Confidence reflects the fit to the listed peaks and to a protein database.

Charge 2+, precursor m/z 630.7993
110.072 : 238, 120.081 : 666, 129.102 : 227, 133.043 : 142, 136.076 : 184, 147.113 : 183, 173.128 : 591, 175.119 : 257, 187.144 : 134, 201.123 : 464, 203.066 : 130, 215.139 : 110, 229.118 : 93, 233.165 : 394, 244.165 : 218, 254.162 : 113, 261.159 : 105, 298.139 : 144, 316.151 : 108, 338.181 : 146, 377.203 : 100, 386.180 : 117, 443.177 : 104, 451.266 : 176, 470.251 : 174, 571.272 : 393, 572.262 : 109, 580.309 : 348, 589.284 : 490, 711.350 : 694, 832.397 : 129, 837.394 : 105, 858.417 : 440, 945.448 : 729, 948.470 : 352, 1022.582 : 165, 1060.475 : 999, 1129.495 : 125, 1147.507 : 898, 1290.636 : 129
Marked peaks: y1 (175.119) | y2 (338.181) | y3 (451.266) | y4 (580.309) | y5 (711.350) | y6 (858.417) | y7 (945.448) | y8 (1060.475) | y9 (1147.507) | b2 (201.123) | b3 (316.151) | y9-H2O (1129.495) | b3-H2O (298.139) | a2 (173.128) | SD internal (203.066) | imm. F (120.081) | imm. Y (136.076)
Sequences that fit:
1. LSDSFMELYR (0.99)
Formula: C56H85N13O18S; Precursor mass error: -1.2 ppm; Bond coverage: 9 of 9; Residues whose order the peaks leave open: none

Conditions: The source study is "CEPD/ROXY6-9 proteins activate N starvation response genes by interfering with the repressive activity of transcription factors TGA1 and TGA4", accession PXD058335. The sample analysed here came from Arabidopsis thaliana. The sample: strain: Col-0; material: root; treatment: biotin 150 µM, 1 h; extract: streptavidin pull-down of biotinylated proteins. Enzyme used for proteolysis: trypsin. Note that the instrument was Q Exactive HF. Charge deconvolution was applied to those fragments whose charge was readable.